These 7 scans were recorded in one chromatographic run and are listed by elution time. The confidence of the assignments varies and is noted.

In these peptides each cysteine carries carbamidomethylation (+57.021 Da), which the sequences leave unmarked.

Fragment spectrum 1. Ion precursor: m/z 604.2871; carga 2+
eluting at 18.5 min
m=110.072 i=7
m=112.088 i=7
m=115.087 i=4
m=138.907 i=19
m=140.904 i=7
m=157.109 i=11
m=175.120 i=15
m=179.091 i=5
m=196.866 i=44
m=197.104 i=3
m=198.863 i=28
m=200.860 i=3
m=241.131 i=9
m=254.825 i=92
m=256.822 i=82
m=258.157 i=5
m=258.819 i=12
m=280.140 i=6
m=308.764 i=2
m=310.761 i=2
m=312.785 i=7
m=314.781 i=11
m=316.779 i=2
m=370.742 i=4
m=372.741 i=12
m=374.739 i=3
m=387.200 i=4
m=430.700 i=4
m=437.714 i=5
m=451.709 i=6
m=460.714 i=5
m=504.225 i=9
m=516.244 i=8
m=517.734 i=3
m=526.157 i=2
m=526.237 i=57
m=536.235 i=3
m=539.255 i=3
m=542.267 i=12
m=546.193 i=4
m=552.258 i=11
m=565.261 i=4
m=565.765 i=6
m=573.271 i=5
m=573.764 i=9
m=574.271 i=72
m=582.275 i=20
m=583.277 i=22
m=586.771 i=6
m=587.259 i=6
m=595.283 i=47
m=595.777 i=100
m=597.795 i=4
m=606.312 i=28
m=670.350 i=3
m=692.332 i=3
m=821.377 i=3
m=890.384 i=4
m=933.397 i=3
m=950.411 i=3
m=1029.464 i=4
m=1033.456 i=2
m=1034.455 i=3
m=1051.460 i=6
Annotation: 175.120 y1 +R; 670.350 y5; 821.377 y6 +E[Cation:Na]; 950.411 y7 +E; 258.157 b2 +TR; 387.200 b3 +E; 451.709 b7 2+; 1033.456 b8 +M; 157.109 y1-H2O; 933.397 y7-NH3; 241.131 b2-NH3; 595.283 precursor-H2O 2+; 595.777 precursor-NH3 2+; 110.072 imm. H; 112.088 imm. R-NH3; 1034.455 b8 iso1
Assignment: TREEVQHMR + a sodium ion in place of a proton (+21.982 Da) (site open) - 0.50

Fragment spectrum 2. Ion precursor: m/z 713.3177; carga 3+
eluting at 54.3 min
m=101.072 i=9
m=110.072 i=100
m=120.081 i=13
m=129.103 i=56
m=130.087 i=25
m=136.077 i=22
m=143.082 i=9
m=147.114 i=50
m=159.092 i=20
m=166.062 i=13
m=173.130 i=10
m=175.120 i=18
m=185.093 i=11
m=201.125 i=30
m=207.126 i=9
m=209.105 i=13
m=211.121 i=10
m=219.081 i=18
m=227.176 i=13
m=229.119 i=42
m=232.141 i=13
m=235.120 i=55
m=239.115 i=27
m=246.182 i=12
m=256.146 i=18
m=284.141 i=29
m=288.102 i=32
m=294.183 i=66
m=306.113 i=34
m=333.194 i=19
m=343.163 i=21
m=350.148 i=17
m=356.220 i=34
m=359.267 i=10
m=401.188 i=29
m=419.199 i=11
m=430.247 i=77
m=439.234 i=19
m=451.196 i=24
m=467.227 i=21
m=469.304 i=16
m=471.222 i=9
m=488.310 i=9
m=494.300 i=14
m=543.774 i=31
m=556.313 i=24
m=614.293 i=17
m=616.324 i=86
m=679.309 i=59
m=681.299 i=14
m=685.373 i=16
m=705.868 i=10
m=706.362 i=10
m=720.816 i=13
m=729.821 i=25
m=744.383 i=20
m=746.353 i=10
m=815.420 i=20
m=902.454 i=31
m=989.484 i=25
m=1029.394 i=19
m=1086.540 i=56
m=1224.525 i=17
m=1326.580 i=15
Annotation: 147.114 y1 +K; 333.194 y2 +W; 430.247 y3 +P; 1224.525 y10; 681.299 y11 2+ +H; 729.821 y12 2+ +P; 229.119 b2 +VE; 467.227 b4 +TH; 679.309 b6 +PD; 129.103 y1-H2O; 130.087 y1-NH3; 720.816 y12-H2O 2+; 201.125 a2; 439.234 a4; 350.148 int HPD; 451.196 int THPD; 110.072 imm. H; 136.077 imm. Y; 159.092 imm. W
Assignment: VETHPDPHTDYNDADPWK with an M+1 precursor - 0.90

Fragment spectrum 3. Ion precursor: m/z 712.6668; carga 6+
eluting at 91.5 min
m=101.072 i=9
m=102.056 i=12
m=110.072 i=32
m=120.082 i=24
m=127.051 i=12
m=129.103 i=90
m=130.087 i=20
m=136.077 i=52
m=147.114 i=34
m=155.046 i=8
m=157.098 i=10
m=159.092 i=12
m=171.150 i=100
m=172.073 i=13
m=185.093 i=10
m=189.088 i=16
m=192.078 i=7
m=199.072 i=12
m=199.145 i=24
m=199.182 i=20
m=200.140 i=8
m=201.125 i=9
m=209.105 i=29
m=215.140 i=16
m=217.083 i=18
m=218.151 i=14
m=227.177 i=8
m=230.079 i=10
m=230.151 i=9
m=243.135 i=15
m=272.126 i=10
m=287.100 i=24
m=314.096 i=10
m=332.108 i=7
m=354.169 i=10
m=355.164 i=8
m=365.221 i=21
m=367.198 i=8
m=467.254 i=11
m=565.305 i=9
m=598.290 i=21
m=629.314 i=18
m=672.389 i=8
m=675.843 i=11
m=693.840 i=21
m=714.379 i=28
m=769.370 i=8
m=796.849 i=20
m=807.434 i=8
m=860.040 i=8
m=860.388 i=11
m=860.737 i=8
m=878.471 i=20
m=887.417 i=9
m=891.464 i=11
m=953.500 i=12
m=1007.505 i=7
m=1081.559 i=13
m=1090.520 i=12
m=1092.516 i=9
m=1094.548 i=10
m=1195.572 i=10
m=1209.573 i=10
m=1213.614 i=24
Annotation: 147.114 y1 +K; 218.151 y2 +A; 365.221 y3 +F; 769.370 y6 +CMI; 1090.520 y9 +PSH; 796.849 y13 2+; 199.145 b2 +VV; 129.103 y1-H2O; 130.087 y1-NH3; 200.140 y2-H2O; 201.125 y2-NH3; 171.150 a2; 287.100 int GND; 102.056 imm. E; 110.072 imm. H; 120.082 imm. F; 136.077 imm. Y
Assignment: VVGNDITKEEYTDNIEEHEYGLKPMNCPSHCMIFAK with an M+2 precursor - 0.45; VVGN[Deamidated]DITKEEYTDNIEEHEYGLKPMNCPSHCMIFAK with an M+1 precursor - 0.05; VVGNDITKEEYTDN[Deamidated]IEEHEYGLKPMNCPSHCMIFAK with an M+1 precursor - 0.05

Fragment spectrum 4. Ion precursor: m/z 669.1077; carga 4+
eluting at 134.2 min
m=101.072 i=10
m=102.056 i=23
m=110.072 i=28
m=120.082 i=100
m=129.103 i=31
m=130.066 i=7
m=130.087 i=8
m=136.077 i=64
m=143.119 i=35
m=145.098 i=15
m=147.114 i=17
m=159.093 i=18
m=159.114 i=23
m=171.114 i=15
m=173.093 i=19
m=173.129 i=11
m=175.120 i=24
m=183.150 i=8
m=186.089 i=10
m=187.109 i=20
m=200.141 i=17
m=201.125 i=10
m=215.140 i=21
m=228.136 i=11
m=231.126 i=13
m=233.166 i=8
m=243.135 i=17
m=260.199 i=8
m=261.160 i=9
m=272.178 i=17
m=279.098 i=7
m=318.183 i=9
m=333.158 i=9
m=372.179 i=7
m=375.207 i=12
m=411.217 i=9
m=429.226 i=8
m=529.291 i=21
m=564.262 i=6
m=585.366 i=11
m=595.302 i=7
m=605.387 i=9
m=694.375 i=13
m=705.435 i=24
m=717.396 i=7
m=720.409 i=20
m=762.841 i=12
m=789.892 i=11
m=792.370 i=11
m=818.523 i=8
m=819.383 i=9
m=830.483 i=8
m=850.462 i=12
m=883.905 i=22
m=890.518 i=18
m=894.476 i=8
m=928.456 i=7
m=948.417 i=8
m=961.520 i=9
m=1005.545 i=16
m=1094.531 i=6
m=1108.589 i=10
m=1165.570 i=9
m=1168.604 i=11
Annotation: 147.114 y1 +K; 260.199 y2 +L; 705.435 y6; 818.523 y7 +I; 429.226 b3 +YKH; 789.892 b13 2+; 129.103 y1-H2O; 130.087 y1-NH3; 411.217 b3-H2O; 333.158 int GQF; 101.072 imm. Q; 102.056 imm. E; 110.072 imm. H; 120.082 imm. F; 136.077 imm. Y
Assignment: YKHPDFTPIHVNEFEIGQFLLK with an M+1 precursor - 0.90

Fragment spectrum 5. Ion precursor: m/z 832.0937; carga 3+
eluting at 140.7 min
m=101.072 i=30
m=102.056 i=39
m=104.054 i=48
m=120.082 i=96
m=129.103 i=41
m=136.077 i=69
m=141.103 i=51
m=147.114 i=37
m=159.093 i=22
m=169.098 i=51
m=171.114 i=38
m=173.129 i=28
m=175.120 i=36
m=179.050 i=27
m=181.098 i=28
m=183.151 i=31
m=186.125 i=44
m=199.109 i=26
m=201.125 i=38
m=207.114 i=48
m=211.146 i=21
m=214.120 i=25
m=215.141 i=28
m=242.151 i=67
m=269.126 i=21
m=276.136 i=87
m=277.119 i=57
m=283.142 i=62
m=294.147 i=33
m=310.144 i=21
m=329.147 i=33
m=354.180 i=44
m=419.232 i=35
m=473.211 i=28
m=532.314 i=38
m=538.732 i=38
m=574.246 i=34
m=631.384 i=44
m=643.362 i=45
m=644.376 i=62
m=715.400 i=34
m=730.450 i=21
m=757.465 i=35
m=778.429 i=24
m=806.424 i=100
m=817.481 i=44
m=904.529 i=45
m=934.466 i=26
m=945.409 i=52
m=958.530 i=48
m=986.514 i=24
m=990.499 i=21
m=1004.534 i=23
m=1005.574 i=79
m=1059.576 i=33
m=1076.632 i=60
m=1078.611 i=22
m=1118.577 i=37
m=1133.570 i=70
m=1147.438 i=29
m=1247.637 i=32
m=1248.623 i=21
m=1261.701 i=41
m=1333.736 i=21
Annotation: 147.114 y1 +K; 419.232 y4 +NSA; 532.314 y5 +L; 631.384 y6 +V; 730.450 y7 +V; 817.481 y8 +S; 1118.577 y11 +DDA; 1247.637 y12 +E; 643.362 b5; 806.424 b6 +Y; 1004.534 b8 +PT; 1133.570 b9 +E; 129.103 y1-H2O; 201.125 y2-NH3; 990.499 y18-H2O 2+; 269.126 b2-NH3; 986.514 b8-H2O; 102.056 a1; 778.429 a6; 120.082 imm. F; 136.077 imm. Y
Assignment: ERPIFYPTEIEDDASVVLNSAK with an M+1 precursor - 0.99

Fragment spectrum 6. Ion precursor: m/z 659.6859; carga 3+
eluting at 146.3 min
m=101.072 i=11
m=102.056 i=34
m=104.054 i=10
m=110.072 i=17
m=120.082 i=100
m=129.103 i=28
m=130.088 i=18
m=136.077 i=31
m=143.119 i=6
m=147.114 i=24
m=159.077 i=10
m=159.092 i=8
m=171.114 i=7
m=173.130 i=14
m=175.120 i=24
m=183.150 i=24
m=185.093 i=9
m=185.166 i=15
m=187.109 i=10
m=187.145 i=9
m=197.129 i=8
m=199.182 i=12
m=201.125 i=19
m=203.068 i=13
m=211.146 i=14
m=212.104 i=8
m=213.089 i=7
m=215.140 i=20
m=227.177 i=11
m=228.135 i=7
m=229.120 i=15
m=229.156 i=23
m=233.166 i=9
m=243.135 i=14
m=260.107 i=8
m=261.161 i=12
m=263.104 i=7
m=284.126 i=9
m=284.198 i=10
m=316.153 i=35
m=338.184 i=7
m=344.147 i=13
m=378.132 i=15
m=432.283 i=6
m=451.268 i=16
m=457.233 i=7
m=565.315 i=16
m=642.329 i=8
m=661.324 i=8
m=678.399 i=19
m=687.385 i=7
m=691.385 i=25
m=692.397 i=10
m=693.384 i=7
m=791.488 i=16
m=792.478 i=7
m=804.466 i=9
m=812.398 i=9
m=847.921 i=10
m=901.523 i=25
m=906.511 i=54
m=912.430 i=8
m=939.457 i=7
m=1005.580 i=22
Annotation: 147.114 y1 +K; 432.283 y4 +TAI; 691.385 y6 +MQ; 804.466 y7 +I; 901.523 y8 +P; 451.268 y8 2+; 687.385 y12 2+; 263.104 b2 +FN[Deamidated]; 378.132 b3 +D; 129.103 y1-H2O; 130.088 y1-NH3; 344.147 int N[Deamidated]DL; 457.233 int N[Deamidated]DLL; 642.329 int PIMQTA; 101.072 imm. Q; 102.056 imm. E; 104.054 imm. M; 120.082 imm. F
Assignment: FN[Deamidated]DLLLEETPIMQTAIK - 0.98

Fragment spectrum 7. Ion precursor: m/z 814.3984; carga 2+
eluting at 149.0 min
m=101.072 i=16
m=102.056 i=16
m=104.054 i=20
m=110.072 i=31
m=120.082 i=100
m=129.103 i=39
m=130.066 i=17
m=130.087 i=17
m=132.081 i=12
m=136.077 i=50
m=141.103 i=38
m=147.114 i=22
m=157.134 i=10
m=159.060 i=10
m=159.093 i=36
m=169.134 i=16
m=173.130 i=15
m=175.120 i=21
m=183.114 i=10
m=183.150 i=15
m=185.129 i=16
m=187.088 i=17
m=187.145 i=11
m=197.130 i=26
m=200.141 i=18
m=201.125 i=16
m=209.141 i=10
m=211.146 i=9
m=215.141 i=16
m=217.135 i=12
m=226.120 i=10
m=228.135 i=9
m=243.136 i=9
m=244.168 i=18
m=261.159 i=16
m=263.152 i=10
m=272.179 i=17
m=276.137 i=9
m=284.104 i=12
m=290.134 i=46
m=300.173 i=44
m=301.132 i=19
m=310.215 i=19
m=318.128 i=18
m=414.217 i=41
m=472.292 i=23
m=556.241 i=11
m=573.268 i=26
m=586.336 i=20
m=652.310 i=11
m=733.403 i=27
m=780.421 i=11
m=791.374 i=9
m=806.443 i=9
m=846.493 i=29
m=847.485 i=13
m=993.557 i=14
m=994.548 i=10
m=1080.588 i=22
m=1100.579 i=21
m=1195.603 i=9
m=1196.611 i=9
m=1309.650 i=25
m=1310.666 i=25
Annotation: 175.120 y1 +R; 472.292 y4 +PLS; 586.336 y5 +N; 733.403 y6 +F; 846.493 y7 +L; 993.557 y8 +F; 1080.588 y9 +S; 1195.603 y10 +D; 1309.650 y11 +N; 318.128 b2 +MW; 290.134 a2; 104.054 imm. M; 120.082 imm. F; 159.093 imm. W; 1196.611 y10 iso1
Assignment: MWNDSFLFNPLSR with an M+1 precursor - 0.99

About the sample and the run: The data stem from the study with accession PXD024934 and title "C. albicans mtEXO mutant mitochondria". Sample origin: Candida albicans. Conditions of this sample: material: isolated mitochondria; extract: FASP trypsin digest. Enzymatic digestion was performed using trypsin. Data were collected with HCD fragmentation on LTQ Orbitrap Elite.